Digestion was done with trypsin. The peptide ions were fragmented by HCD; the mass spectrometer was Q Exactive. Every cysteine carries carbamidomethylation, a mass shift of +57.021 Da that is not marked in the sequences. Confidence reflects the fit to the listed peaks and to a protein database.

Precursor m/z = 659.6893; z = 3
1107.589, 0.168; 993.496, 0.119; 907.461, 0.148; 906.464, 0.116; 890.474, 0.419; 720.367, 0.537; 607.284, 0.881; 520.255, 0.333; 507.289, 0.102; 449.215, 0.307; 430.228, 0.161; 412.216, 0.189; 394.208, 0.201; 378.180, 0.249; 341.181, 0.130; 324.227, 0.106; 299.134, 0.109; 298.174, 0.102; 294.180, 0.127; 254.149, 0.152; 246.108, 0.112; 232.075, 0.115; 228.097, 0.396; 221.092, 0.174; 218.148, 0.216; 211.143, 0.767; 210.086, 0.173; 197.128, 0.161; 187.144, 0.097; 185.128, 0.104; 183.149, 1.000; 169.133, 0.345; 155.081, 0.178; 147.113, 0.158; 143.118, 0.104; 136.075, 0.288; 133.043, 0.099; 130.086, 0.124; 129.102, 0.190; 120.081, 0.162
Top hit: GSTLAIYGAGPVGLLSAACAK
ID confidence: very strong
Mods: only the fixed ones
Theoretical neutral mass: 1976.0401 Da
Error: +3.0 ppm
Explained intensity: 63%
Neutral mass: 1976.046 Da
Residues whose order the peaks leave open: G1-T3, L4-A5, I6-V12, G13-L14
Peak identities: 129.10: y1-H2O, 130.09: y1-NH3, 133.04: immonium C(cam), 136.08: immonium Y, 147.11: y1, 155.08: internal GP, 169.13: internal PV-CO, 185.13: internal LA, 197.13: internal PV, 218.15: y2, 221.09: internal YG, 228.10: b3-H2O, 232.08: internal AC, 246.11: b3, 254.15: internal GPV, 341.18: b4-H2O, 378.18: y3, 412.22: b5-H2O, 430.23: b5, 449.22: y4, 520.26: y5, 607.28: y6, 720.37: y7, 890.47: y9